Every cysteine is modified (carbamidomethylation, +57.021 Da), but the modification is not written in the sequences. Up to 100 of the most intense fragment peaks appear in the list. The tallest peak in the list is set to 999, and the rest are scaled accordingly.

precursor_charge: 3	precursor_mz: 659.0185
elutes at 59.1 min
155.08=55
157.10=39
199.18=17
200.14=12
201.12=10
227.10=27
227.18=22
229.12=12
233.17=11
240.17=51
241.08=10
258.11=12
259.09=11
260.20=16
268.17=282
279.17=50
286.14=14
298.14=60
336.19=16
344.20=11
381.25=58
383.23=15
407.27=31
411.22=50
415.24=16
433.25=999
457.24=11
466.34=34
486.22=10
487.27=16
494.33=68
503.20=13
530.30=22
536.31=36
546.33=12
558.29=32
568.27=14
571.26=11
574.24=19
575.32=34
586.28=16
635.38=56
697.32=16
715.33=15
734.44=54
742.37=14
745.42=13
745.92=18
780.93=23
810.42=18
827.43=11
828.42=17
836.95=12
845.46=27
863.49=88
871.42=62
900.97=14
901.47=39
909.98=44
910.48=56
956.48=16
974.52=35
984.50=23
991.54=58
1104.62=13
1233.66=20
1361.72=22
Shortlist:
1. GVEEAKQELQEVVEFLK (prob. 0.99)
Modified residues: none | Molecular formula: C88H143N21O30 | Theoretical neutral mass: 1974.0310 Da | Precursor mass error: +1.4 ppm | Matched intensity: 28% | Cleavages seen: 14 of 16 | Source protein: ATP-dependent zinc metalloprotease YME1L1 (YME1L1, Q96TA2) | Location: 343-359 | Observed mass: 1974.034 Da | Order not fixed by the main ion series: G1-V2, L16-K17
Peaks accounted for:
| m/z | ion |
|---|---|
| 157.10 | b2 |
| 260.20 | y2 |
| 286.14 | b3 |
| 407.27 | y3 |
| 457.24 | int EAKQ |
| 486.22 | b5 |
| 487.27 | y8-H2O^2 |
| 536.31 | y4 |
| 635.38 | y5 |
| 734.44 | y6 |
| 742.37 | b7 |
| 745.42 | y12^2 |
| 745.92 | y12^2 M+1 |
| 780.93 | y13^2 |
| 836.95 | y14-NH3^2 |
| 845.46 | y14^2 |
| 863.49 | y7 |
| 871.42 | b8 |
| 900.97 | y15-H2O^2 |
| 901.47 | y15-NH3^2 |
| 909.98 | y15^2 |
| 910.48 | y15^2 M+1 |
| 974.52 | y8-NH3 |
| 984.50 | b9 |
| 991.54 | y8 |
| 1104.62 | y9 |
| 1233.66 | y10 |
| 1361.72 | y11 |

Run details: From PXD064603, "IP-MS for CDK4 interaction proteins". The biological source of the sample is Homo sapiens. Sample details: strain: HEK-293T; material: cells; genotype: Flag empty vector; treatment: anti-Flag immunoprecipitation; time: 48 h after transfection; extract: Flag M2-agarose pull-down, SDS-PAGE. Digestion protease: trypsin. Which instrument and fragmentation? Orbitrap Fusion Lumos and HCD.